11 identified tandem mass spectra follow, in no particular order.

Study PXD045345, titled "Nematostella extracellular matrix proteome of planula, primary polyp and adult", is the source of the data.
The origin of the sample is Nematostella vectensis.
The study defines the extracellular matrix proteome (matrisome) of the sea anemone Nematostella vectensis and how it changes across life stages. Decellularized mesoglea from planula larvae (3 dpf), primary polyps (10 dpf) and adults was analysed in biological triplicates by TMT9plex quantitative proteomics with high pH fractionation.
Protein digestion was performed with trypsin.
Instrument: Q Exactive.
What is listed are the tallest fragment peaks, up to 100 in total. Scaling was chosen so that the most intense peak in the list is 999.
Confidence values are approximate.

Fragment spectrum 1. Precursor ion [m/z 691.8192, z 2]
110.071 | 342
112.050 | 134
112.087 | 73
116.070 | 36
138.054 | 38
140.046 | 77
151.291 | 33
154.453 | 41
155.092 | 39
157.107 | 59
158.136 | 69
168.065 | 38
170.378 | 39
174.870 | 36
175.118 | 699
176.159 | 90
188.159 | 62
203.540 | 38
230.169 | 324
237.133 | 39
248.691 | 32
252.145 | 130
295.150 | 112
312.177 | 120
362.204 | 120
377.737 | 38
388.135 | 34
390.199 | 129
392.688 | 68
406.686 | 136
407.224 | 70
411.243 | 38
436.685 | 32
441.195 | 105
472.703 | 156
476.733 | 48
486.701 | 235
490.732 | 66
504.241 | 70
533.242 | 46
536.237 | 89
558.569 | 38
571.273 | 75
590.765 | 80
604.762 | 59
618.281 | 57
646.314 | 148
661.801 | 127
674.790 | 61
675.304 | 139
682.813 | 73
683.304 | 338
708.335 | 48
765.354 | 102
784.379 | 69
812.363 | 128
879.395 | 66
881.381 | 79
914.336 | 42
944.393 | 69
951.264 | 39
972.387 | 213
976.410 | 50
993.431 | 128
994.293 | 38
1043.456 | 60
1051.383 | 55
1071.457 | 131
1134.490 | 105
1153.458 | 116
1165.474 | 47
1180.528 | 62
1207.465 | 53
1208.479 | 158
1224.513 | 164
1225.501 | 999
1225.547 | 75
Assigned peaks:
- y1, 175.118
- y2, 312.177
- y3, 411.243
- y4, 571.273
- y5, 708.335
- y6, 765.354
- y7, 879.395
- y8, 993.431
- b1, 390.199
- b2, 504.241
- b3, 618.281
- b4, 675.304
- b5, 812.363
- b5^2, 406.686
- b6, 972.387
- b6^2, 486.701
- b7, 1071.457
- b7^2, 536.237
- b8^2, 604.762
- y1-H2O, 157.107
- y2-NH3, 295.150
- y8-NH3, 976.410
- a1, 362.204
- a6, 944.393
- parent-H2O^2, 682.813
- parent-NH3^2, 683.304
- int. VH, 237.133
- imm(H), 110.071
- imm(R-NH3), 112.087
- cleaved tag, 230.169
Candidate: (+229.16)-C(+57.02)NNGHC(+57.02)VHR
Certainty: 0.99
Modifications: a TMT 6/10/11-plex tag on the N-terminus, carbamidomethylation on C1 and carbamidomethylation on C6
Formula: C51[13C]4H88N21[15N]O16S2
Explained intensity: 50%
Protein: Uncharacterized protein (NEMVEDRAFT_v1g107027, A7S6X5)
Measured neutral mass: 1381.624 Da

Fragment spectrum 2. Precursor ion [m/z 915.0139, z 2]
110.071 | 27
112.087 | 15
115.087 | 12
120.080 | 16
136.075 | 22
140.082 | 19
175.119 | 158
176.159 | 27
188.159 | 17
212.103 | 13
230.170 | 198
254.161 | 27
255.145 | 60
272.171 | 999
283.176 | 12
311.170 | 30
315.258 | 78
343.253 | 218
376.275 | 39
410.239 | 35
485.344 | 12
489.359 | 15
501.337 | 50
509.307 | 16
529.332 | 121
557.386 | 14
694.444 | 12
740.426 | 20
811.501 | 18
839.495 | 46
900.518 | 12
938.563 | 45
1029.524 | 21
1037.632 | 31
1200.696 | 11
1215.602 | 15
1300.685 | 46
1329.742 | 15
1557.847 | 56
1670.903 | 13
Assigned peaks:
- y1, 175.119
- y2, 272.171
- y12, 1300.685
- b1, 343.253
- b2, 529.332
- b5, 740.426
- b6, 839.495
- b7, 938.563
- b8, 1037.632
- b9, 1200.696
- b10, 1329.742
- b12, 1557.847
- y2-H2O, 254.161
- y2-NH3, 255.145
- a1, 315.258
- a2, 501.337
- a6, 811.501
- int. PGG, 212.103
- int. PGGV, 311.170
- int. PGGVV, 410.239
- int. PGGVVV, 509.307
- imm(R-NH3), 112.087
- imm(Y), 136.075
- cleaved tag, 230.170
Candidate: (+229.16)-LWPGGVVVYELDPR
Certainty: 0.99
Modifications: a TMT 6/10/11-plex tag on the N-terminus
Formula: C84[13C]4H134N19[15N]O22
Explained intensity: 89%
Measured neutral mass: 1828.013 Da

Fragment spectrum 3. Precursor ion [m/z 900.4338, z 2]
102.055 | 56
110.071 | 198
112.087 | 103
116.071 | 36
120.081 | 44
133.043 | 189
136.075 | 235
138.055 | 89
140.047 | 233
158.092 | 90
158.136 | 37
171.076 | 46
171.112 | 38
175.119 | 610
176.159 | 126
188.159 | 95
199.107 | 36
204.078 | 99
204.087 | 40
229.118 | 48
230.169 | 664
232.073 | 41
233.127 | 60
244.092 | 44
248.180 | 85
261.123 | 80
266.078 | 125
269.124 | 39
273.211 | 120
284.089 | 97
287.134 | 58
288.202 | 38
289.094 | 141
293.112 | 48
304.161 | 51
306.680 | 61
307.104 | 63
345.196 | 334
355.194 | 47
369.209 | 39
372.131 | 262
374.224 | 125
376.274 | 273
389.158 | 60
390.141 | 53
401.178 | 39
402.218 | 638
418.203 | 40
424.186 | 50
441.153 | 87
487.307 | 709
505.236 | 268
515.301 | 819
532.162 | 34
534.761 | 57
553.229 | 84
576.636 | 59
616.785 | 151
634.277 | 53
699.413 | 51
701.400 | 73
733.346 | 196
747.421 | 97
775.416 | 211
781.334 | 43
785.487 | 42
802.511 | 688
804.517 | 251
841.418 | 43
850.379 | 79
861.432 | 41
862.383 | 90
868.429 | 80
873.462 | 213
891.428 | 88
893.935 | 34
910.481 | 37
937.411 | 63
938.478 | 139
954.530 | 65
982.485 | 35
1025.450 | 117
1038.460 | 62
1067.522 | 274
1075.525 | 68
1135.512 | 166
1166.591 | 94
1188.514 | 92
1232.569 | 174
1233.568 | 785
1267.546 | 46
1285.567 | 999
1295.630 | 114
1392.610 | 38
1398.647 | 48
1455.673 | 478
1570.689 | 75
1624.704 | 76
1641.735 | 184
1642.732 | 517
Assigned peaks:
- y1, 175.119
- y2, 304.161
- y3, 418.203
- y4, 505.236
- y5, 634.277
- y6, 733.346
- y7, 862.383
- y8, 1025.450
- y9, 1188.514
- y10, 1285.567
- y11, 1398.647
- y12, 1455.673
- b1, 345.196
- b2, 402.218
- b3, 515.301
- b5, 775.416
- b6, 938.478
- b7, 1067.522
- b8, 1166.591
- b9, 1295.630
- y1-NH3, 158.092
- y2-NH3, 287.134
- y3-NH3, 401.178
- y10-H2O, 1267.546
- a2, 374.224
- a3, 487.307
- a5, 747.421
- a6, 910.481
- parent-H2O^2, 891.428
- int. GL, 171.112
- int. EV, 229.118
- int. PY-CO, 233.127
- int. NE, 244.092
- int. PY, 261.123
- int. YE, 293.112
- int. PYY, 424.186
- int. PYYE, 553.229
- int. PYYEVE, 781.334
- imm(E), 102.055
- imm(R-NH3), 112.087
- imm(Y), 136.075
- cleaved tag, 230.169
Candidate: (+229.16)-DGLPYYEVESNER
Certainty: 0.99
Modifications: a TMT 6/10/11-plex tag on the N-terminus
Formula: C76[13C]4H119N18[15N]O28
Explained intensity: 54%
Protein: Heat shock 70 kDa protein 14 (NEMVEDRAFT_v1g79267, A7RF55)
Measured neutral mass: 1798.853 Da

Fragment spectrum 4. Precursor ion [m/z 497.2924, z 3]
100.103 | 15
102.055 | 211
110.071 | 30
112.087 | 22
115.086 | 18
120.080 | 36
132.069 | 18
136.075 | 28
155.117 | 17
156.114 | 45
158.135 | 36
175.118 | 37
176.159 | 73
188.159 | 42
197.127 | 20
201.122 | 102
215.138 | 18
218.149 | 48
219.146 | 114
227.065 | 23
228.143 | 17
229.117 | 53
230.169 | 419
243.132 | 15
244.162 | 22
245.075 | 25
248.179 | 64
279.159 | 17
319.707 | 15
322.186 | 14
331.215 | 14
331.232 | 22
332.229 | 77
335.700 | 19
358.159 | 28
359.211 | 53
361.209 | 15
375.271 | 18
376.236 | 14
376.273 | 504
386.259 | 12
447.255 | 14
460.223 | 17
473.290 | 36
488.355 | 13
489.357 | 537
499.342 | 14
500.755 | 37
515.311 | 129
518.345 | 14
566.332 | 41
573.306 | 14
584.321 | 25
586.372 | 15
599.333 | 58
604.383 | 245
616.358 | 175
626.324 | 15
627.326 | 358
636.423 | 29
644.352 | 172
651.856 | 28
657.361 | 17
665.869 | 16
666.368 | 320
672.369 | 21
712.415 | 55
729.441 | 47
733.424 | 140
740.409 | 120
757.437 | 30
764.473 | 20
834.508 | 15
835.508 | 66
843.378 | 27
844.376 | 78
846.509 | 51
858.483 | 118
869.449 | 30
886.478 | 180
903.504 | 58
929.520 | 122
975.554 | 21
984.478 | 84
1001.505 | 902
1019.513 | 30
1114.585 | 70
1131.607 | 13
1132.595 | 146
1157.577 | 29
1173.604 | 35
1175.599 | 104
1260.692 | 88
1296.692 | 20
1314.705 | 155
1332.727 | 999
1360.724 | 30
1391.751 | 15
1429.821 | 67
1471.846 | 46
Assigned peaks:
- y1, 376.273
- y2, 489.357
- y3, 604.383
- y4, 733.424
- y5, 846.509
- y6, 975.554
- y7^2, 566.332
- b1, 359.211
- b2, 515.311
- b3, 644.352
- b4, 757.437
- b5, 886.478
- b6, 1001.505
- b7, 1114.585
- y3-H2O, 586.372
- b3-NH3, 627.326
- b4-NH3, 740.409
- b5-NH3, 869.449
- b6-NH3, 984.478
- a1, 331.215
- a3, 616.358
- a4, 729.441
- a5, 858.483
- int. DL-CO, 201.122
- int. EI-CO, 215.138
- int. ED-H2O, 227.065
- int. DL, 229.117
- int. EI, 243.132
- int. ED, 245.075
- int. IED, 358.159
- imm(E), 102.055
- imm(R-NH3), 112.087
- cleaved tag, 230.169
Candidate: (+229.16)-EREIEDLK(+229.16)
Certainty: 0.99
Modifications: a TMT 6/10/11-plex tag on the N-terminus and a TMT 6/10/11-plex tag on K8
Formula: C59[13C]8H114N14[15N]2O21
Explained intensity: 56%
Protein: Calponin-homology (CH) domain-containing protein (NEMVEDRAFT_v1g105300, A7S5D1)
Measured neutral mass: 1488.855 Da

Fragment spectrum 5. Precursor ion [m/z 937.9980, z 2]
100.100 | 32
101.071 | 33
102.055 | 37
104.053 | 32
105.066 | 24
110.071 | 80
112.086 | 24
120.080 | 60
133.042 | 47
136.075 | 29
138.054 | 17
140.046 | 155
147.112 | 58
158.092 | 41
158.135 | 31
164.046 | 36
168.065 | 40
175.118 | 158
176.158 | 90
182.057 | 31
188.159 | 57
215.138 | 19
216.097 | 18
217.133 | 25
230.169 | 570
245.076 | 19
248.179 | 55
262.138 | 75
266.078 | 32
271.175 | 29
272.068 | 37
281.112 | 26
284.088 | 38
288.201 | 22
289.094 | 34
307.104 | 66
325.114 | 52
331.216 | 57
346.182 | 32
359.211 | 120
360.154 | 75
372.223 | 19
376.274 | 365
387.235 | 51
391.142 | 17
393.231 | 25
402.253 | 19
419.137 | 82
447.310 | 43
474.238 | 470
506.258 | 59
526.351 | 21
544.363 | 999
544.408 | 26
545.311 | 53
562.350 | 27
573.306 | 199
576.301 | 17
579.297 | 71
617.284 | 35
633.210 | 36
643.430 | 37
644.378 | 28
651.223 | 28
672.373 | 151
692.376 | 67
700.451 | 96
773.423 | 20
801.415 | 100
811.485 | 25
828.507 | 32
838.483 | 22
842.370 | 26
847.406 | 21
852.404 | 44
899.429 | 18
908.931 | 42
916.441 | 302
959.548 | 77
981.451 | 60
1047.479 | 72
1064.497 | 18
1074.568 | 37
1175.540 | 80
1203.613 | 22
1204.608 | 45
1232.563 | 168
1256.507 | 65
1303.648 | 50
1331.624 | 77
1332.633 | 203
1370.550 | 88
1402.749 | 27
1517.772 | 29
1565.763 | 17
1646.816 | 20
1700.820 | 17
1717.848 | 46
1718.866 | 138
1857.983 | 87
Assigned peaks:
- y1, 376.274
- y2, 447.310
- y3, 544.363
- y4, 643.430
- y5, 700.451
- y6, 828.507
- y7, 959.548
- y8, 1074.568
- y9, 1203.613
- b1, 359.211
- b2, 474.238
- b3, 573.306
- b4, 672.373
- b5, 801.415
- b6, 916.441
- b7, 1047.479
- b8, 1175.540
- b9, 1232.563
- b10, 1331.624
- y3-H2O, 526.351
- y6-NH3, 811.485
- y11-H2O^2, 692.376
- a1, 331.216
- a3, 545.311
- a4, 644.378
- a5, 773.423
- int. ED, 245.076
- imm(Q), 101.071
- imm(E), 102.055
- imm(M), 104.053
- cleaved tag, 230.169
Candidate: (+229.16)-EDVVEDMQGVPAK(+229.16)
Certainty: 0.99
Modifications: a TMT 6/10/11-plex tag on the N-terminus and a TMT 6/10/11-plex tag on K13
Formula: C75[13C]8H137N17[15N]2O27S
Explained intensity: 58%
Protein: Death domain-containing protein (NEMVEDRAFT_v1g237924, A7RFT1)
Measured neutral mass: 1873.981 Da

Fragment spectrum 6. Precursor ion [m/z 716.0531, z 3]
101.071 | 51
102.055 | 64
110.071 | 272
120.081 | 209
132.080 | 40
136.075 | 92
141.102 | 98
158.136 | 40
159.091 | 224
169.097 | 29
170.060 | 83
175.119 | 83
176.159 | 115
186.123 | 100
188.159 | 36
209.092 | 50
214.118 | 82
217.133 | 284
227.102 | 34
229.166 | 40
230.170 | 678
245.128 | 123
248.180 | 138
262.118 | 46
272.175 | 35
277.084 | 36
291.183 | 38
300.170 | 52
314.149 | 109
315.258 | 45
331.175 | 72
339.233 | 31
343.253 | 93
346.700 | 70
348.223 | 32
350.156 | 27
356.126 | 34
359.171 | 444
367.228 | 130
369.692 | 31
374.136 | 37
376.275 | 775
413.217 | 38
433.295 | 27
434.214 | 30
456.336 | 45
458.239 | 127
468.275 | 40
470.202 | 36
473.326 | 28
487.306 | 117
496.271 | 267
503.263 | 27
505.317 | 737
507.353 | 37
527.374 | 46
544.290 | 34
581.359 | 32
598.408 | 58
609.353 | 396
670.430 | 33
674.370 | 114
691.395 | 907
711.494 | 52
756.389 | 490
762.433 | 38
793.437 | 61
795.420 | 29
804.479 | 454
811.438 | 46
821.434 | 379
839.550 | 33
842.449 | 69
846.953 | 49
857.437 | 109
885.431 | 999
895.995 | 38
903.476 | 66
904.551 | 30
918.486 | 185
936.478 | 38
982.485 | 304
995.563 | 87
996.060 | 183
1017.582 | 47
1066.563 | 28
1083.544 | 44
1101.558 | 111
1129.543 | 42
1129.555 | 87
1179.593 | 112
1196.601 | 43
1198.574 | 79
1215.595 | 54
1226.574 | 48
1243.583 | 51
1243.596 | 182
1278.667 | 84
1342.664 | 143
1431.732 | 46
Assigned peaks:
- y1, 376.275
- y2, 505.317
- y3, 691.395
- y4, 804.479
- y6, 1017.582
- b1, 367.228
- b2, 496.271
- b3, 609.353
- b4, 756.389
- b5, 885.431
- b6, 982.485
- b7, 1129.555
- b8, 1243.596
- b9, 1342.664
- y2-H2O, 487.306
- y3-NH3, 674.370
- b4-H2O^2, 369.692
- b5-CH4SO, 821.434
- b5-H2O^2, 434.214
- b6-CH4SO, 918.486
- b8-CH4SO, 1179.593
- b8-NH3, 1226.574
- b9-CH4SO, 1278.667
- a1, 339.233
- a2, 468.275
- a3, 581.359
- a5, 857.437
- a7, 1101.558
- a8, 1215.595
- int. NV-CO, 186.123
- int. EP-H2O, 209.092
- int. NV, 214.118
- int. PF-CO, 217.133
- int. EP, 227.102
- int. PF, 245.128
- int. FN, 262.118
- int. LW-CO, 272.175
- int. M(+15.99)E, 277.084
- int. LW, 300.170
- int. M(+15.99)EP-H2O, 356.126
- int. PFN, 359.171
- int. M(+15.99)EP, 374.136
- int. PFNV, 458.239
- imm(E), 102.055
- imm(H), 110.071
- imm(F), 120.081
- imm(W), 159.091
- cleaved tag, 230.170
Candidate: (+229.16)-HELM(+15.99)EPFNVLWEK(+229.16)
Certainty: 0.99
Modifications: a TMT 6/10/11-plex tag on the N-terminus, oxidation on M4 and a TMT 6/10/11-plex tag on K13
Formula: C94[13C]8H154N20[15N]2O26S
Explained intensity: 78%
Protein: Peptidase M24 domain-containing protein (NEMVEDRAFT_v1g171629, A7SKM1)
Measured neutral mass: 2145.137 Da

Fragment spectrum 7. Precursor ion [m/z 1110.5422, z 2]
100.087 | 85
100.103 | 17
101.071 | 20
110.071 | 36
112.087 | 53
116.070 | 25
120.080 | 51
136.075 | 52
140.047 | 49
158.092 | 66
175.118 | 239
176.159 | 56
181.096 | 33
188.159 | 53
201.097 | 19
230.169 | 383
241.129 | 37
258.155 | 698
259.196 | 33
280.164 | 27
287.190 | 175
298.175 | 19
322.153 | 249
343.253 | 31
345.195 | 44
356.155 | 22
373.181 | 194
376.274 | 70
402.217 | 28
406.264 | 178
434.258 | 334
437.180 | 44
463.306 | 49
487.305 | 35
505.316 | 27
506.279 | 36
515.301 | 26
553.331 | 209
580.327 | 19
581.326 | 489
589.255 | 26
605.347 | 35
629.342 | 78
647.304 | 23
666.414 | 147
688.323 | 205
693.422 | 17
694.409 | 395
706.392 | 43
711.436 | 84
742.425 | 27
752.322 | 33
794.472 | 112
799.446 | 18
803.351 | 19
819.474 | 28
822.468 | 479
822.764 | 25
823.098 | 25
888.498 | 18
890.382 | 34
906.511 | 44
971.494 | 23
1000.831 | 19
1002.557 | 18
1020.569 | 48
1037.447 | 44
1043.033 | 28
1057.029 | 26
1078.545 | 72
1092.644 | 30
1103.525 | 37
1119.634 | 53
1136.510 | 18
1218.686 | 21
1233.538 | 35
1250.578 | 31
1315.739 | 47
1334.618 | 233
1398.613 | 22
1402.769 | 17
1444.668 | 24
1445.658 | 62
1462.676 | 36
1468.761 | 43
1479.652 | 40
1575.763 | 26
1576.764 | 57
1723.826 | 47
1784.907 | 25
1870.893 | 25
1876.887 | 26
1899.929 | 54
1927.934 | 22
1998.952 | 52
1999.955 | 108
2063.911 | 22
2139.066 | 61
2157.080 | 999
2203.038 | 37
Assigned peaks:
- y1, 175.118
- y2, 322.153
- y3, 437.180
- y6, 752.322
- y12, 1398.613
- b1, 287.190
- b2, 434.258
- b3, 581.326
- b4, 694.409
- b5, 822.468
- b7, 1020.569
- b8, 1119.634
- b11, 1468.761
- y1-NH3, 158.092
- y2-CH4SO, 258.155
- y3-CH4SO, 373.181
- y5-CH4SO, 589.255
- y6-CH4SO, 688.323
- y7-CH4SO, 803.351
- y8-CH4SO, 890.382
- y9-CH4SO, 1037.447
- y10-CH4SO, 1136.510
- y12-CH4SO, 1334.618
- y13-CH4SO, 1462.676
- y14-CH4SO, 1575.763
- b7-H2O, 1002.557
- a1, 259.196
- a2, 406.264
- a3, 553.331
- a4, 666.414
- a5, 794.472
- parent-CH4SO^2, 1078.545
- int. PTV-H2O, 280.164
- int. PTV, 298.175
- int. PTVFSD, 647.304
- imm(Q), 101.071
- imm(R-NH3), 112.087
- imm(F), 120.080
- cleaved tag, 230.169
Candidate: (+229.16)-GFFIQPTVFSDVTDDM(+15.99)R
Certainty: 0.99
Modifications: a TMT 6/10/11-plex tag on the N-terminus and oxidation on M16
Formula: C97[13C]4H151N22[15N]O31S
Explained intensity: 63%
Measured neutral mass: 2219.070 Da

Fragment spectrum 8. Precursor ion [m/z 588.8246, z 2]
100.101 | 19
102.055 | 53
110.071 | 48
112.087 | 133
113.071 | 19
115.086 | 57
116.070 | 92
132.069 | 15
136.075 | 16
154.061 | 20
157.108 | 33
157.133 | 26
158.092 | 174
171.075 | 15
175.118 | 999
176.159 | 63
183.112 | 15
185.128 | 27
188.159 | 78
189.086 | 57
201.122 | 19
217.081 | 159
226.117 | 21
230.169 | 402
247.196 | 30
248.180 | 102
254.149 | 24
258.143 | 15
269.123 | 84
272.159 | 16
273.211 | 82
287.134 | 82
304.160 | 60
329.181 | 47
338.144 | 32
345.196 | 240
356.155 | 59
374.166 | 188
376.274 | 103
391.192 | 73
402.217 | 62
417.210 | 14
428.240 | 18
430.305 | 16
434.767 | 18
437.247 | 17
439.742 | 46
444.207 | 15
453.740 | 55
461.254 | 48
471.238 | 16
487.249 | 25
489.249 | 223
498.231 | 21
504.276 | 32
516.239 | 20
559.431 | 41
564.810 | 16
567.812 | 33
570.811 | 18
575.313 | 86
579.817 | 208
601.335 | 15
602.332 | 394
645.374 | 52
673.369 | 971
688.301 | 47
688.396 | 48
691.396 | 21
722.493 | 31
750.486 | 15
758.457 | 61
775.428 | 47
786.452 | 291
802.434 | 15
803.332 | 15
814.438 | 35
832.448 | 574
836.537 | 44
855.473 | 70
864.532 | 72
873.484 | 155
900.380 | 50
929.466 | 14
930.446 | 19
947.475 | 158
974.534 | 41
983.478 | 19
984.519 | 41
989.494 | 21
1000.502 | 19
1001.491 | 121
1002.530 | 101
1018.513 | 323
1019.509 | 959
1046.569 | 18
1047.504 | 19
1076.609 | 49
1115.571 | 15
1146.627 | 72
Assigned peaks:
- y1, 175.118
- y2, 304.160
- y3, 391.192
- y4, 504.276
- y5, 575.313
- y6, 688.396
- y7, 775.428
- y8, 832.448
- b1, 345.196
- b2, 402.217
- b3, 489.249
- b4, 602.332
- b5, 673.369
- b6, 786.452
- b7, 873.484
- b8, 1002.530
- y1-H2O, 157.108
- y1-NH3, 158.092
- y2-NH3, 287.134
- y3-NH3, 374.166
- y4-NH3, 487.249
- y8-H2O, 814.438
- b3-H2O, 471.238
- b7-H2O, 855.473
- b8-H2O, 984.519
- a3, 461.254
- a5, 645.374
- a6, 758.457
- a8, 974.534
- parent-H2O^2, 579.817
- int. IA-CO, 157.133
- int. SI-H2O, 183.112
- int. IA, 185.128
- int. SE-CO, 189.086
- int. SI, 201.122
- int. SE, 217.081
- int. SIA-H2O, 254.149
- int. GSI, 258.143
- int. SIA, 272.159
- int. GSIA, 329.181
- imm(E), 102.055
- imm(R-NH3), 112.087
- cleaved tag, 230.169
Candidate: (+229.16)-DGSIAISER
Certainty: 0.99
Modifications: a TMT 6/10/11-plex tag on the N-terminus
Formula: C46[13C]4H86N13[15N]O18
Explained intensity: 65%
Measured neutral mass: 1175.635 Da

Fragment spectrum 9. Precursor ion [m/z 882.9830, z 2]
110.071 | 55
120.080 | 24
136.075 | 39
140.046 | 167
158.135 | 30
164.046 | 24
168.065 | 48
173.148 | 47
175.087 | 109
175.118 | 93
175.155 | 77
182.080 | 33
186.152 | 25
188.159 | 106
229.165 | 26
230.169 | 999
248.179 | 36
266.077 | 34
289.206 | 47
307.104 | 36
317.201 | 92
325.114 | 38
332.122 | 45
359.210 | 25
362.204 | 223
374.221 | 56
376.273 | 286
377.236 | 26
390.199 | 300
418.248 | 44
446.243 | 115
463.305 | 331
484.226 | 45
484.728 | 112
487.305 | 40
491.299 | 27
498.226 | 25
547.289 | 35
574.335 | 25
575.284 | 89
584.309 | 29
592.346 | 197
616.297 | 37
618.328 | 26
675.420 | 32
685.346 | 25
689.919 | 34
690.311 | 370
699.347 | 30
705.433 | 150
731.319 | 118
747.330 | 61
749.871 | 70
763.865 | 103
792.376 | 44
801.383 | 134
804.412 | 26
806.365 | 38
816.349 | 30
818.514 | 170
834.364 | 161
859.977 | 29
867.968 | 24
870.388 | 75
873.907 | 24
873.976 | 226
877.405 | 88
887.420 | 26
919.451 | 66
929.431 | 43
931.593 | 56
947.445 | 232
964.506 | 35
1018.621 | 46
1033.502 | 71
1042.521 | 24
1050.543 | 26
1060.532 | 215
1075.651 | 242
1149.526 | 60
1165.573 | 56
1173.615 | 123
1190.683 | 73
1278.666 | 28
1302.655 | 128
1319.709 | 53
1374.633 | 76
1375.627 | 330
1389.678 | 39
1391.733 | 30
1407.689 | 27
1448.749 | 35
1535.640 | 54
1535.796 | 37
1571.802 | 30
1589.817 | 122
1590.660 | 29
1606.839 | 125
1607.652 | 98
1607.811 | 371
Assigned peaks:
- y1, 376.273
- y2, 463.305
- y3, 592.346
- y4, 705.433
- y5, 818.514
- y6, 931.593
- y7, 1018.621
- y8, 1075.651
- y9, 1190.683
- y10, 1319.709
- y11, 1448.749
- b1, 317.201
- b2, 446.243
- b3, 575.284
- b4, 690.311
- b5, 747.330
- b6, 834.364
- b7, 947.445
- b8, 1060.532
- b9, 1173.615
- b10, 1302.655
- b11, 1389.678
- y3-H2O, 574.335
- b6-H2O, 816.349
- b7-H2O, 929.431
- b8-H2O, 1042.521
- a1, 289.206
- a2, 418.248
- a3, 547.289
- a6, 806.365
- a7, 919.451
- parent-H2O^2, 873.976
- cleaved tag, 230.169
Candidate: (+229.16)-SEEDGSILLESK(+229.16)
Certainty: 0.99
Modifications: a TMT 6/10/11-plex tag on the N-terminus and a TMT 6/10/11-plex tag on K12
Formula: C70[13C]8H131N15[15N]2O28
Explained intensity: 52%
Protein: Serine/threonine-protein phosphatase 4 regulatory subunit 3-like central domain-containing protein (NEMVEDRAFT_v1g245349, A7SHQ4)
Measured neutral mass: 1763.951 Da

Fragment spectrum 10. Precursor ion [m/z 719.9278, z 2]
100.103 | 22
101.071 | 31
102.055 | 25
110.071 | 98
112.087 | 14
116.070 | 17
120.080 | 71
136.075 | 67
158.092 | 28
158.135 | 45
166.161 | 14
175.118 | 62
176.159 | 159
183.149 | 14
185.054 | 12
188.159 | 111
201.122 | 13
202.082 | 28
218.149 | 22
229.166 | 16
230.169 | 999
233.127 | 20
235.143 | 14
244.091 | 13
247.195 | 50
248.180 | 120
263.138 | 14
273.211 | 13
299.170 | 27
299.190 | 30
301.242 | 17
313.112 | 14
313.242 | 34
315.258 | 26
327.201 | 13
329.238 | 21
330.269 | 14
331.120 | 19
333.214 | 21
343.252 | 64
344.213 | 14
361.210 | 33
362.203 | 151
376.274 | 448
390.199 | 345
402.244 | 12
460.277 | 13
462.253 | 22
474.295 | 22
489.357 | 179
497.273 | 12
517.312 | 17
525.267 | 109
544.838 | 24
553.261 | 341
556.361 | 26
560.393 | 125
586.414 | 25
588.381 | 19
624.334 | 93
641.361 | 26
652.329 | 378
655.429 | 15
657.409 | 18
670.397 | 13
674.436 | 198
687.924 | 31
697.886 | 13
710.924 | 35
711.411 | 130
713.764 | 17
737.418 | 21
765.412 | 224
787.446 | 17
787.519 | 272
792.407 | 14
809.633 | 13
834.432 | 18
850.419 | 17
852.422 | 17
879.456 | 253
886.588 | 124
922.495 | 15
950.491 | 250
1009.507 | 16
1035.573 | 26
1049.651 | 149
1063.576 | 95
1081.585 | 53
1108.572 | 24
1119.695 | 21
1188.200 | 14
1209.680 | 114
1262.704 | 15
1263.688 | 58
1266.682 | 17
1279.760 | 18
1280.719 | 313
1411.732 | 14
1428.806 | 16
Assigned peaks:
- y1, 376.274
- y2, 489.357
- y3, 560.393
- y4, 674.436
- y5, 787.519
- y6, 886.588
- y7, 1049.651
- b1, 390.199
- b2, 553.261
- b3, 652.329
- b4, 765.412
- b5, 879.456
- b6, 950.491
- b7, 1063.576
- y4-NH3, 657.409
- a1, 362.203
- a2, 525.267
- a3, 624.334
- a4, 737.418
- a6, 922.495
- parent-H2O^2, 710.924
- parent-NH3^2, 711.411
- int. YV-CO, 235.143
- int. YV, 263.138
- int. LNA, 299.170
- int. VLN, 327.201
- imm(Y), 136.075
- cleaved tag, 230.169
Candidate: (+229.16)-C(+57.02)YVLNALK(+229.16)
Certainty: 0.99
Modifications: a TMT 6/10/11-plex tag on the N-terminus, carbamidomethylation on C1 and a TMT 6/10/11-plex tag on K8
Formula: C60[13C]8H113N13[15N]2O16S
Explained intensity: 68%
Protein: MPN domain-containing protein (NEMVEDRAFT_v1g185061, A7S335)
Measured neutral mass: 1437.841 Da

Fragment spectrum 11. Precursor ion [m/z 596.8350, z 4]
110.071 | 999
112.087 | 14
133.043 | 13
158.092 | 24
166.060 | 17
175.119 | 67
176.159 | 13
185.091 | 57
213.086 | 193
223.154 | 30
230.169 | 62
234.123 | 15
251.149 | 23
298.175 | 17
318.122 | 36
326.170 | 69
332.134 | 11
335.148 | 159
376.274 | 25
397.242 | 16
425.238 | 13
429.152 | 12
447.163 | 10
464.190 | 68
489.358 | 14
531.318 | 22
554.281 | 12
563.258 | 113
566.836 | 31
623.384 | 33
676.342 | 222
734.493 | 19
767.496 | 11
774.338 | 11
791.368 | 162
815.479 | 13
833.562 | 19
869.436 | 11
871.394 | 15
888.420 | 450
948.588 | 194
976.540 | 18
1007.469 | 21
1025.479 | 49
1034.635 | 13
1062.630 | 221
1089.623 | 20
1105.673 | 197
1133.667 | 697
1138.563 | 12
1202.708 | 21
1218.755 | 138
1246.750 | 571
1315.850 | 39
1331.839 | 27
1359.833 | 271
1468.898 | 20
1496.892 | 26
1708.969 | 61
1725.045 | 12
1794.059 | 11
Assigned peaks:
- y1, 175.119
- y2, 335.148
- y3, 464.190
- y4, 563.258
- y5, 676.342
- y6, 791.368
- y7, 888.420
- y8, 1025.479
- y9, 1138.563
- b2, 734.493
- b3, 833.562
- b4, 948.588
- b5, 1062.630
- b6, 1133.667
- b7, 1246.750
- b8, 1359.833
- b9, 1496.892
- b11, 1708.969
- y1-NH3, 158.092
- y2-NH3, 318.122
- y3-NH3, 447.163
- y6-NH3, 774.338
- y7-NH3, 871.394
- y8-H2O, 1007.469
- a5, 1034.635
- a6, 1105.673
- a7, 1218.755
- a8, 1331.839
- a9, 1468.898
- int. PD-CO, 185.091
- int. PD, 213.086
- int. LH-CO, 223.154
- int. LH, 251.149
- int. PDI, 326.170
- int. PDIV, 425.238
- int. PDIVE, 554.281
- imm(H), 110.071
- imm(R-NH3), 112.087
- imm(C(cam)), 133.043
- cleaved tag, 230.169
Candidate: (+229.16)-FK(+229.16)VDNAILHPDIVEC(+57.02)R
Certainty: 0.99
Modifications: a TMT 6/10/11-plex tag on the N-terminus, a TMT 6/10/11-plex tag on K2 and carbamidomethylation on C15
Formula: C101[13C]8H176N26[15N]2O29S
Explained intensity: 93%
Protein: Xaa-Pro dipeptidase (NEMVEDRAFT_v1g236342, A7RHF5)
Measured neutral mass: 2383.311 Da